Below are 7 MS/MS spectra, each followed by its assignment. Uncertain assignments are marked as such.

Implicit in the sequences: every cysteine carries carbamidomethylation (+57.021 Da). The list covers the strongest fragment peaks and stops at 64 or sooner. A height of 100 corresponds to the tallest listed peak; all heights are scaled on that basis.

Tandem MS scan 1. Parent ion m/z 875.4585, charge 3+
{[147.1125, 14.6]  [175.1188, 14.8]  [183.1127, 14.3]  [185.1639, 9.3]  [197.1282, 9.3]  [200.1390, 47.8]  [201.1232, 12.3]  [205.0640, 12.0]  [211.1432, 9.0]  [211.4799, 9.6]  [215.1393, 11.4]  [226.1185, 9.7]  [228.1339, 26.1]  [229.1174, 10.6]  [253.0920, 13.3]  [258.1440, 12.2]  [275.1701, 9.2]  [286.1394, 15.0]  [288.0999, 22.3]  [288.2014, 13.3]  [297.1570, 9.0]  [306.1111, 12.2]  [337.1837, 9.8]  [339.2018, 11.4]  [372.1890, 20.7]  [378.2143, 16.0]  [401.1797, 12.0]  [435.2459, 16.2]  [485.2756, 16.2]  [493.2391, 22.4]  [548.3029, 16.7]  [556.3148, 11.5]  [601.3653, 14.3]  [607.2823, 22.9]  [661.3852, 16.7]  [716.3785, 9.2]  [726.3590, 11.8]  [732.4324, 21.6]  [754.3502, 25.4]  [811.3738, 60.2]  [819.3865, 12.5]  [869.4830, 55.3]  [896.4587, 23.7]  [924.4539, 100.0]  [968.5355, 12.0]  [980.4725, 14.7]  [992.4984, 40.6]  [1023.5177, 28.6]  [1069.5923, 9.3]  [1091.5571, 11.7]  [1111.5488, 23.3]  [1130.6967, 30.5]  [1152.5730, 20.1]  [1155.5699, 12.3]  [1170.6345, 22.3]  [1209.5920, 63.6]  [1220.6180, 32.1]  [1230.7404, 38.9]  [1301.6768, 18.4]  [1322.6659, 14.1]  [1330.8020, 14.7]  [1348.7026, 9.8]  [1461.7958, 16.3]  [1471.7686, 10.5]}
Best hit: IIHNNFGIVEGLM(+15.99)TTVHAITATQK (confidence 65%); alternatively IIH(+15.99)NNFGIVEGLMTTVHAITATQK (confidence 20%)
The doubt is over which residue is modified.
Fragment assignments for the first candidate: 147.1125 y(1) | 275.1701 y(2) | 548.3029 y(5) | 661.3852 y(6) | 732.4324 y(7) | 869.4830 y(8) | 435.2459 y(8) 2+ | 968.5355 y(9) | 1069.5923 y(10) | 1170.6345 y(11) | 258.1440 y(2)-NH3

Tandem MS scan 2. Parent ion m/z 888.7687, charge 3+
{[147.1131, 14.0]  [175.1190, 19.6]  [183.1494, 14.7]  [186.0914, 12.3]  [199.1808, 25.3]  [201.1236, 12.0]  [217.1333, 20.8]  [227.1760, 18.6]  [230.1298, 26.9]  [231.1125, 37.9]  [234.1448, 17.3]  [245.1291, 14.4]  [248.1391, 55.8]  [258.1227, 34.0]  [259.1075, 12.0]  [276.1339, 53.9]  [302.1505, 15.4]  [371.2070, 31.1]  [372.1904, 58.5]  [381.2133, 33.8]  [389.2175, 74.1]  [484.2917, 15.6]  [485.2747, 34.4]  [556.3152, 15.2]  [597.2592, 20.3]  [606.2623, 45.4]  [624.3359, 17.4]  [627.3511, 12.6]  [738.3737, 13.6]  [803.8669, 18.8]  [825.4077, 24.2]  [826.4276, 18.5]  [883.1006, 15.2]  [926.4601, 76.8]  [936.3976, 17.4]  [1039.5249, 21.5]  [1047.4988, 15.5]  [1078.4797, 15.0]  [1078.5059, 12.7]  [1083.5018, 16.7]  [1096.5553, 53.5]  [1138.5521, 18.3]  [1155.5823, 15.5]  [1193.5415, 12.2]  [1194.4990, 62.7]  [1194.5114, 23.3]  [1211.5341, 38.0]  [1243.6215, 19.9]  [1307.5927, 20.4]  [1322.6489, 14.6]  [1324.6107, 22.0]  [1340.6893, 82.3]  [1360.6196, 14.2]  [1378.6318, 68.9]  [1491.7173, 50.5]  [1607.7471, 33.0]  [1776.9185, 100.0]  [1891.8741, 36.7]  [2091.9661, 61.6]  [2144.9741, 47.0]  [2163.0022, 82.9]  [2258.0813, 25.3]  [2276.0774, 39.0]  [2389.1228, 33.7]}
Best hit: QFLLAAEAVDDIPFGITSNSGVFSK and a potassium ion in place of a proton (+37.956 Da), position not fixed by the fragments (confidence 90%)
Fragment assignments: 147.1131 y(1) | 234.1448 y(2) | 381.2133 y(3) | 624.3359 y(6) | 738.3737 y(7) | 825.4077 y(8) | 926.4601 y(9) | 1039.5249 y(10) | 1096.5553 y(11) | 1243.6215 y(12) | 1340.6893 y(13) | 803.8669 y(15) 2+ | 1891.8741 y(18) | 2091.9661 y(20) | 2163.0022 y(21) | 2276.0774 y(22) | 1138.5521 y(22) 2+ | 2389.1228 y(23) | 276.1339 b(2) | 389.2175 b(3) | 1211.5341 b(11) | 1324.6107 b(12) | 1322.6489 y(13)-H2O | 2144.9741 y(21)-H2O | 2258.0813 y(22)-H2O | 258.1227 b(2)-H2O | 259.1075 b(2)-NH3 | 371.2070 b(3)-H2O | 372.1904 b(3)-NH3 | 484.2917 b(4)-H2O | 485.2747 b(4)-NH3 | 556.3152 b(5)-NH3 | 627.3511 b(6)-NH3 | 1193.5415 b(11)-H2O | 1194.5114 b(11)-NH3 | 1307.5927 b(12)-NH3 | 1607.7471 b(15)-H2O | 248.1391 a(2) | 883.1006 prec-NH3 3+ | 199.1808 int LL-CO | 217.1333 int PF-CO | 227.1760 int LL | 245.1291 int PF | 302.1505 int PFG

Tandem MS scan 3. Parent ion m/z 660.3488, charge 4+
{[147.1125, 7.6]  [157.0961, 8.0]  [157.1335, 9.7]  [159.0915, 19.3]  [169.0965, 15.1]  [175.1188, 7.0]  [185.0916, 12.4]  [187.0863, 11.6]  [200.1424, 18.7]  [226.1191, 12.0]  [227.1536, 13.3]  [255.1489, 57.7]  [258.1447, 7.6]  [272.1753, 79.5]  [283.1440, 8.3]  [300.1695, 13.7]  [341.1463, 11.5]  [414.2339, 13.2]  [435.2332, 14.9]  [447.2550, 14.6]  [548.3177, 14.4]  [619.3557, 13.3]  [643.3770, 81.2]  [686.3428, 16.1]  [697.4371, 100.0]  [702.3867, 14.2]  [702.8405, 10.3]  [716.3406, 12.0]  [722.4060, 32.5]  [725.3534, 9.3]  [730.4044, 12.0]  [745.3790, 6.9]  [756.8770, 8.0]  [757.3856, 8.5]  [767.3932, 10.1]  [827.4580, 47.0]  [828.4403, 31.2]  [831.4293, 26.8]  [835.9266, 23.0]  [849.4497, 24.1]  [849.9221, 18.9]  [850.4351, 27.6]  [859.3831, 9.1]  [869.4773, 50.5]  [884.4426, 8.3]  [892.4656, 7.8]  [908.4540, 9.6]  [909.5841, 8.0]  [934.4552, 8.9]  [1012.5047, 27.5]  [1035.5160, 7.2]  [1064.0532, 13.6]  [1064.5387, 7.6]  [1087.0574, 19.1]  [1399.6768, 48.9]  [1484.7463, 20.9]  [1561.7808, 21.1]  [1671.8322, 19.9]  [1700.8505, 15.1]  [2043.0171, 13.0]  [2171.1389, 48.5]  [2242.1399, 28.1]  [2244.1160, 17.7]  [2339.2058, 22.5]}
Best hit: WLPAGDALLQMITIHLPSPVTAQK plus a calcium ion in place of two protons (+37.947 Da), site not determined (confidence 40%)
Fragment assignments: 147.1125 y(1) | 447.2550 y(4) | 643.3770 y(6) | 730.4044 y(7) | 827.4580 y(8) | 414.2339 y(8) 2+ | 2171.1389 y(20) | 2242.1399 y(21) | 2339.2058 y(22) | 300.1695 b(2) | 1561.7808 b(14) | 849.9221 b(15) 2+ | 258.1447 y(2)-NH3 | 272.1753 a(2) | 226.1191 int PAG | 435.2332 int HLPS | 159.0915 imm(W)

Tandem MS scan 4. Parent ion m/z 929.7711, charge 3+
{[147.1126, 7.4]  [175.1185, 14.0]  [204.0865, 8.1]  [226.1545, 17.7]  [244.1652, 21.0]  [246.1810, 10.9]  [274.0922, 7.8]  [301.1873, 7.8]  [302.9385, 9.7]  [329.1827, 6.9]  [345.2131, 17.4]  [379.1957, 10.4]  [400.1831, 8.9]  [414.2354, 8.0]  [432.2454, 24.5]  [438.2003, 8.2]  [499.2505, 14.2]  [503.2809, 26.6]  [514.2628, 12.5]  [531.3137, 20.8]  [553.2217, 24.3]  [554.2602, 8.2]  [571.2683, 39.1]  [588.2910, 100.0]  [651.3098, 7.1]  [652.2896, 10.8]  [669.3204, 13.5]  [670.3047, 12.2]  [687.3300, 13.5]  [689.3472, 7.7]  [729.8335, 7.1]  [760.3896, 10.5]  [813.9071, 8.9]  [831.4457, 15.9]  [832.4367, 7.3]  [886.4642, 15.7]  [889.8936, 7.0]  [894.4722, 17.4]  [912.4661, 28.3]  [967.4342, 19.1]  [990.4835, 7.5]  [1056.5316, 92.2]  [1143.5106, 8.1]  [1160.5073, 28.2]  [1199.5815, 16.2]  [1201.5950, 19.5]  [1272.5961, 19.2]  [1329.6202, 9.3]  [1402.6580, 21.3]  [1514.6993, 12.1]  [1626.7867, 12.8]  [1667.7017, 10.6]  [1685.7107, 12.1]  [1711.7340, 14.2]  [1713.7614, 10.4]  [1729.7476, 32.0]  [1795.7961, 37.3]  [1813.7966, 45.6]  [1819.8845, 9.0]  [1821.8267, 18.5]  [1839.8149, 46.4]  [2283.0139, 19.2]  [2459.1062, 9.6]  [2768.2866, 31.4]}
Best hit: KAEGAGTEEEGTPKESEPQAAADAGEVK isolated at M+1 (confidence 90%)
Fragment assignments: 147.1126 y(1) | 246.1810 y(2) | 432.2454 y(4) | 503.2809 y(5) | 689.3472 y(7) | 760.3896 y(8) | 1056.5316 y(11) | 1272.5961 y(13) | 1626.7867 y(16) | 813.9071 y(16) 2+ | 1329.6202 y(27) 2+ | 329.1827 b(3) | 514.2628 b(6) | 1160.5073 b(12) | 1514.6993 b(15) | 414.2354 y(4)-H2O | 1713.7614 b(17)-NH3 | 301.1873 a(3) | 554.2602 int PQAAAD | 571.2683 int PKESE

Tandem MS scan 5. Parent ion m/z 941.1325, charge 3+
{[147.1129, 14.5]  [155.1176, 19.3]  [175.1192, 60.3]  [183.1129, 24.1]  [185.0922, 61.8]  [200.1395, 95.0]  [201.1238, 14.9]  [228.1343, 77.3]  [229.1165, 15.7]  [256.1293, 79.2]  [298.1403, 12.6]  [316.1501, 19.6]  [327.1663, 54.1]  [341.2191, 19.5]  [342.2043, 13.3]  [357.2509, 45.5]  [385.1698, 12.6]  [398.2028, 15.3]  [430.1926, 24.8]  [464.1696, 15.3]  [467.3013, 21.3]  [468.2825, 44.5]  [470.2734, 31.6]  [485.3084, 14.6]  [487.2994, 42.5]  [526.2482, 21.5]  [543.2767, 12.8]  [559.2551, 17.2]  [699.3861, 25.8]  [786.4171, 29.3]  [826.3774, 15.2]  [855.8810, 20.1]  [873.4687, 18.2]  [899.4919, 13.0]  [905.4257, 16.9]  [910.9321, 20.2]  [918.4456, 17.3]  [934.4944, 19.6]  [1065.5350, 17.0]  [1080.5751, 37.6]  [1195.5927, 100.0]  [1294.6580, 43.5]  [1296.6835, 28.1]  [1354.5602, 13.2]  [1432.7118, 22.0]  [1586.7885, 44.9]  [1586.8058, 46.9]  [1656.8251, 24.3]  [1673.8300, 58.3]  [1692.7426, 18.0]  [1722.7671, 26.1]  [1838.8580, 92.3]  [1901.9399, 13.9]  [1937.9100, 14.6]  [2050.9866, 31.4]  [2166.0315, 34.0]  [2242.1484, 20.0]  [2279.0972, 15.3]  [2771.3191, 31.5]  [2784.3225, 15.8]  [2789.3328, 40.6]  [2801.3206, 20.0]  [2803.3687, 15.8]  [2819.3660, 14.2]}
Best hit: NLSDLIDLVPSLCEDLLSSVDQPLK + a calcium ion in place of two protons (+37.947 Da) (site open) (confidence 90%)
Fragment assignments: 147.1129 y(1) | 357.2509 y(3) | 485.3084 y(4) | 873.4687 y(8) | 1838.8580 y(16) | 1937.9100 y(17) | 2050.9866 y(18) | 2166.0315 y(19) | 2279.0972 y(20) | 228.1343 b(2) | 430.1926 b(4) | 543.2767 b(5) | 1722.7671 b(15) | 467.3013 y(4)-H2O | 468.2825 y(4)-NH3 | 910.9321 y(16)-H2O 2+ | 298.1403 b(3)-NH3 | 526.2482 b(5)-NH3 | 200.1395 a(2) | 316.1501 int LSD | 342.2043 int DLI

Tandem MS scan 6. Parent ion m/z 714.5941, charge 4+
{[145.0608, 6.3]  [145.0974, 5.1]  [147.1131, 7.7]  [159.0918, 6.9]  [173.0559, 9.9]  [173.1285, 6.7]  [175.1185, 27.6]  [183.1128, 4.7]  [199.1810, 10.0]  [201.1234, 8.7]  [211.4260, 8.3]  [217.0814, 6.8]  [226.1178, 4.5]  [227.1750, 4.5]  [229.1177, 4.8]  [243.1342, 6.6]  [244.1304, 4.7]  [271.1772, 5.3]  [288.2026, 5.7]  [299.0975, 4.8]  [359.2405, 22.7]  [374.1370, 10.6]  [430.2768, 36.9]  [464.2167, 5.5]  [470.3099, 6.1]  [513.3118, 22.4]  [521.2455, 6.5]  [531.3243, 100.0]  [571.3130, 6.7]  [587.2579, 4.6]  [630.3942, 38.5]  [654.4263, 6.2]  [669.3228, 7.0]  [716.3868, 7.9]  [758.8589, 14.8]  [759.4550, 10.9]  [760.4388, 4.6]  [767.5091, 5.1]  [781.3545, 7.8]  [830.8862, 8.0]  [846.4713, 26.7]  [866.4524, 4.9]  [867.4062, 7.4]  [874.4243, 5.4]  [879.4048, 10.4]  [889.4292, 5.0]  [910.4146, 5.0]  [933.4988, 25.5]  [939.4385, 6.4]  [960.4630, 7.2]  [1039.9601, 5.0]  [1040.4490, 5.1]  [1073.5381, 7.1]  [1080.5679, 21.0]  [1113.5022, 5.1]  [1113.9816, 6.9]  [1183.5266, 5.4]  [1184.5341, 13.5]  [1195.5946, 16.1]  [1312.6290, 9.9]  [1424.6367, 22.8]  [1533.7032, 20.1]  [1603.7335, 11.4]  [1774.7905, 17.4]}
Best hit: DGSGFLINLIDSPGHVDFSSEVTAALR with a calcium ion in place of two protons (+37.947 Da); the site is not settled (confidence 90%)
Fragment assignments: 175.1185 y(1) | 288.2026 y(2) | 359.2405 y(3) | 430.2768 y(4) | 531.3243 y(5) | 630.3942 y(6) | 846.4713 y(8) | 933.4988 y(9) | 1080.5679 y(10) | 1195.5946 y(11) | 173.0559 b(2) | 1183.5266 b(11) | 1424.6367 b(14) | 781.3545 b(15) 2+ | 830.8862 b(16) 2+ | 271.1772 y(2)-NH3 | 513.3118 y(5)-H2O | 299.0975 b(4)-H2O | 1039.9601 b(20)-H2O 2+ | 1040.4490 b(20)-NH3 2+ | 145.0608 a(2) | 173.1285 int VT-CO | 183.1128 int VT-H2O | 199.1810 int LI-CO | 201.1234 int VT | 217.0814 int SE | 226.1178 int TAA-H2O | 227.1750 int LI | 229.1177 int EV | 244.1304 int TAA

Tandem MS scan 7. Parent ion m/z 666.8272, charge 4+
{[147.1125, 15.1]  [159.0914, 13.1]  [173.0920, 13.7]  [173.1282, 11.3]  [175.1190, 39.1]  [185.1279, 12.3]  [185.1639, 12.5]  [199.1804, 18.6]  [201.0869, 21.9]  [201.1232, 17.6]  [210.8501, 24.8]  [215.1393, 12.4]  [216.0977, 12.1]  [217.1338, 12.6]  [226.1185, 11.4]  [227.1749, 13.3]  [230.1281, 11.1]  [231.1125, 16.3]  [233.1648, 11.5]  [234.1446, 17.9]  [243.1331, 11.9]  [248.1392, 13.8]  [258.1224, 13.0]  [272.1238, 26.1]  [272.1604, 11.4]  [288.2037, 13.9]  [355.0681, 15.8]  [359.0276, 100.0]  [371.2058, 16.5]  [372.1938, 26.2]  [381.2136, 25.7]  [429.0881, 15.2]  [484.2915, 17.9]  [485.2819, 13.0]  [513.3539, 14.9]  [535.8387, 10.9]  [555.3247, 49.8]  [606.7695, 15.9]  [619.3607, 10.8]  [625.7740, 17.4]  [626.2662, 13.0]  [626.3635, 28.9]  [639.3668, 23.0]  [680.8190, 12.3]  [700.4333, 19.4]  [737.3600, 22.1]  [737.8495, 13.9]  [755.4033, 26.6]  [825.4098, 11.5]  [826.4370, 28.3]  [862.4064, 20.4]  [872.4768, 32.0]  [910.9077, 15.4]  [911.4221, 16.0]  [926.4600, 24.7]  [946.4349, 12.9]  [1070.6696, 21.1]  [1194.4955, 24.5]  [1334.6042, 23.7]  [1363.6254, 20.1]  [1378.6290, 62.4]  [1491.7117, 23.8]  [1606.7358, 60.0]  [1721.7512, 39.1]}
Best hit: no confident match

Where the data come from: The analysed material came from Cricetulus griseus. Membrane fractions solubilised with amphipol A8-35, reduced with DTT, alkylated with iodoacetamide, trypsin digested; label-free nano LC-MS/MS (uPAC column, Ultimate 3000) on a Q Exactive HF, HCD fragmentation, processed with MaxQuant. Proteins were cut into peptides with trypsin. Note that the instrument was Q Exactive HF. The software merged each recognised isotope cluster into one peak at charge 1.